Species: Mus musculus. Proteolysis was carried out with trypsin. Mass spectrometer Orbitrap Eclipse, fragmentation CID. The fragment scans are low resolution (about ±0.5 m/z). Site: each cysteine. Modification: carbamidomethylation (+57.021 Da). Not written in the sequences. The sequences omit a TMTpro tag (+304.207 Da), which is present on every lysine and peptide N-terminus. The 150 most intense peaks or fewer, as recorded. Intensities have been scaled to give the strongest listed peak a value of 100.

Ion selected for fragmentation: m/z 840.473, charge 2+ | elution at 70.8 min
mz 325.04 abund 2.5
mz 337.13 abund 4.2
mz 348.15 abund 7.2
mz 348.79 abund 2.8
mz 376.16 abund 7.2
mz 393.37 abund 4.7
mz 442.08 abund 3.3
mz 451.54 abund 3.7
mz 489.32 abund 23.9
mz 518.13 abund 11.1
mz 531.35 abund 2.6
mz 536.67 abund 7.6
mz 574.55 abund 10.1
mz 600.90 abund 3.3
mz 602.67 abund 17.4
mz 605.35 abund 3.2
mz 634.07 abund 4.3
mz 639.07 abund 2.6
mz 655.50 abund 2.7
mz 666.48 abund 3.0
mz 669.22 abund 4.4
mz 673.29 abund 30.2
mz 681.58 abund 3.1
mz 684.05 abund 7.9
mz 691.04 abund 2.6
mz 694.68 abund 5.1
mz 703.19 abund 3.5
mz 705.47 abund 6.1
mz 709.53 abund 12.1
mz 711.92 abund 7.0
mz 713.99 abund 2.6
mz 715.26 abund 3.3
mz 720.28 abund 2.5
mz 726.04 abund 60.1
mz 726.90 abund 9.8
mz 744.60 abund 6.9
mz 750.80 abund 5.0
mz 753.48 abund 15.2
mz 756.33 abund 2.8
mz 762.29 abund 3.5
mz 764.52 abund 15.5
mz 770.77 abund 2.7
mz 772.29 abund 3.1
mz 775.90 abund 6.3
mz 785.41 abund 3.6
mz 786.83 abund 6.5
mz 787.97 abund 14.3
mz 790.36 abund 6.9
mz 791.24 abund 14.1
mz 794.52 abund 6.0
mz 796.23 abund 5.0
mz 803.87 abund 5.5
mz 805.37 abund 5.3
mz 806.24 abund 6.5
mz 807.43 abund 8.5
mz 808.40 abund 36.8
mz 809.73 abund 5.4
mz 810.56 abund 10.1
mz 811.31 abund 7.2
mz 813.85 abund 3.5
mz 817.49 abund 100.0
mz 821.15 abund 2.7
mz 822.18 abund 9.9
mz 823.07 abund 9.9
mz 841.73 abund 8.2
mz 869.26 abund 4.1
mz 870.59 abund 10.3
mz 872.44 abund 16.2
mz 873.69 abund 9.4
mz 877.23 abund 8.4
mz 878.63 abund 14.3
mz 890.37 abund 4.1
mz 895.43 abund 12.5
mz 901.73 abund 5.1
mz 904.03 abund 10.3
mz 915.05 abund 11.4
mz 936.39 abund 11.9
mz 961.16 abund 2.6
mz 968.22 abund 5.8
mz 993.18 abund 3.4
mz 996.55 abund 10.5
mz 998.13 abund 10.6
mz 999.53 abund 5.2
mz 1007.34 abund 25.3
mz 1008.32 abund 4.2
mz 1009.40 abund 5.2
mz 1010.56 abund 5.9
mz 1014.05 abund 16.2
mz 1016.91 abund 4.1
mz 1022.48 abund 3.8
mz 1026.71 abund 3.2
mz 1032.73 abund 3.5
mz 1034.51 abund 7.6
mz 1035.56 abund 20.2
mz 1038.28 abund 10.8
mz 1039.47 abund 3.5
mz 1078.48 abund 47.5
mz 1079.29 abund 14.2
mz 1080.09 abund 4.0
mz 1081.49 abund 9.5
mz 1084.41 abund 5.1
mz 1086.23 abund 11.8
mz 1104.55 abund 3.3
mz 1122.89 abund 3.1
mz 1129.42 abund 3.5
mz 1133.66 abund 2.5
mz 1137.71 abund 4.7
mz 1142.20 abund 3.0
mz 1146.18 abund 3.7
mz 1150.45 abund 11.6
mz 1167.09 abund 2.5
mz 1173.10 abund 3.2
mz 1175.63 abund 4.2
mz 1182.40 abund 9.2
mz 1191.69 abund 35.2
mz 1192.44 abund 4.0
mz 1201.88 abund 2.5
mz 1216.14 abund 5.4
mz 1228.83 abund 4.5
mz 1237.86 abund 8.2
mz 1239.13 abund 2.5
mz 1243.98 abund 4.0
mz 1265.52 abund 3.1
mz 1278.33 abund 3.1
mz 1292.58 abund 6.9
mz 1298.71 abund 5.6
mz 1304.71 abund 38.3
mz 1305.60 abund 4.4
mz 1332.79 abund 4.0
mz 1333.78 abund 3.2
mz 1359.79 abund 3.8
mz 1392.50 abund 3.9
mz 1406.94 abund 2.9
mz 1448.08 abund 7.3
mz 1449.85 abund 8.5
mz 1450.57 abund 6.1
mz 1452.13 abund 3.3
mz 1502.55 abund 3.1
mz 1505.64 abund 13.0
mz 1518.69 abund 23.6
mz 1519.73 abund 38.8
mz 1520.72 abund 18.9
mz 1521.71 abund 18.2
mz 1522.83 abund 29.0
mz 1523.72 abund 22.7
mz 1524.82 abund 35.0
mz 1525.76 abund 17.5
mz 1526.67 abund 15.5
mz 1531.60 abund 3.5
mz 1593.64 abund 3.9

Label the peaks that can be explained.
808.40 -> y7, 936.39 -> y8 +Q, 1007.34 -> y9 +A, 1078.48 -> y10 +A, 1191.69 -> y11 +I, 1304.71 -> y12 +L, 376.16 -> b1 +A, 489.32 -> b2 +L, 673.29 -> b4 +IA, 744.60 -> b5 +A, 872.44 -> b6 +Q, 1035.56 -> b7 +Y, 1150.45 -> b8 +S[Formyl], 1505.64 -> b12, 790.36 -> y7-H2O, 791.24 -> y7-NH3, 655.50 -> b4-H2O, 1133.66 -> b8-NH3, 348.15 -> a1, 574.55 -> a3, 1008.32 -> y9 13C, 1079.29 -> y10 13C, 1305.60 -> y12 13C

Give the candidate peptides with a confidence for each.
ALIAAQYS[Formyl]GAQVR
Estimated confidence: 90%